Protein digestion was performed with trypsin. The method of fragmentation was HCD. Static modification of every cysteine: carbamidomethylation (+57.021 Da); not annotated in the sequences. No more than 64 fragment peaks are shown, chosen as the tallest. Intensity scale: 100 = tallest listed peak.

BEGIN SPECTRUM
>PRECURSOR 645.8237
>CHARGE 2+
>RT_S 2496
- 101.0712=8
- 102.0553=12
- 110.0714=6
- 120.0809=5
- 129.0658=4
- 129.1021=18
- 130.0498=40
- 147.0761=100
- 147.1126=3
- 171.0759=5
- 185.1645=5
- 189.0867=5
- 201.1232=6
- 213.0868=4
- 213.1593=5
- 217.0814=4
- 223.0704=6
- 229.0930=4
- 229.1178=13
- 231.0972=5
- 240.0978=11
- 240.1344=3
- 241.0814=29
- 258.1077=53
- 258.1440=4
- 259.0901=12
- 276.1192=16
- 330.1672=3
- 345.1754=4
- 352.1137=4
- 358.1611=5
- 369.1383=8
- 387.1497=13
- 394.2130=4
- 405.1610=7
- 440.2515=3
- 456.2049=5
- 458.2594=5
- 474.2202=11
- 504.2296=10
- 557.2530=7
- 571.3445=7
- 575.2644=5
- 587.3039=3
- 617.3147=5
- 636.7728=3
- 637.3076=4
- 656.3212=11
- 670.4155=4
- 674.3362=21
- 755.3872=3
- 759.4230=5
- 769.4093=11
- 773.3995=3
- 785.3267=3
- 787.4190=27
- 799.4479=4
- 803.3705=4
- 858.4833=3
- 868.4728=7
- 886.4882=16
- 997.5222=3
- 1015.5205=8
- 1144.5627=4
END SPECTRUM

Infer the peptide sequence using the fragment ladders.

The precursor m/z of 645.8237 at charge 2+ translates to a neutral mass of 1289.633 Da.

Start at 19.018 (water plus a proton) and follow the y series from the C-terminus:
y1 147.0761: +128.0583 = Q
y2 276.1192: +129.0431 = E
y3 405.1610: +129.0418 = E
y4 504.2296: +99.0686 = V
y5 617.3147: +113.0851 = L/I
What remains between the final y ion and the whole peptide (MH+)? 673.33 = residues left unassigned

The b ladder begins at 1.007 (a proton) and is read from the N-terminus:
b2 217.0814: +216.0741 = a gap that may be D + T, or E + S (this step gives no order)
b3 345.1754: +128.0940 = K
b4 474.2202: +129.0448 = E
b5 575.2644: +101.0442 = T
b6 674.3362: +99.0718 = V
b7 787.4190: +113.0828 = L/I
b8 886.4882: +99.0692 = V
b9 1015.5205: +129.0323 = E
b10 1144.5627: +129.0422 = E
MH+ - H2O - last b ion: 128.07 = Q

Result: <gap 216.0741>KETVLVEEQ, incomplete where a mass is shown. Mass does not tell L from I, so L stands for either.

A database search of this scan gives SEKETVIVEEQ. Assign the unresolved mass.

Gap 216.0741 -> SE (216.075)
Total: 1289.635 Da calculated, 1289.633 Da from the precursor.

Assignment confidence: confident
Peaks accounted for:
mz,ion
101.0712,Imm-Q
102.0553,Imm-E
129.0658,y1-H2O
130.0498,y1-NH3
147.0761,y1
185.1645,internal-VI-CO
189.0867,a2
201.1232,internal-TV
213.0868,internal-ET-H2O
213.1593,internal-VI
217.0814,b2
229.1178,internal-VE
231.0972,internal-ET
240.1344,internal-EK-H2O
258.1077,y2-H2O
258.1440,internal-EK
259.0901,y2-NH3
276.1192,y2
330.1672,internal-ETV
345.1754,b3
358.1611,internal-VEE
387.1497,y3-H2O
394.2130,b7 2+
405.1610,y3
456.2049,b4-H2O
458.2594,internal-KETV
474.2202,b4
504.2296,y4
557.2530,b5-H2O
575.2644,b5
617.3147,y5
637.3076,precursor-NH3 2+
656.3212,b6-H2O
674.3362,b6
759.4230,a7
769.4093,b7-H2O
787.4190,b7
868.4728,b8-H2O
886.4882,b8
997.5222,b9-H2O
1015.5205,b9
1144.5627,b10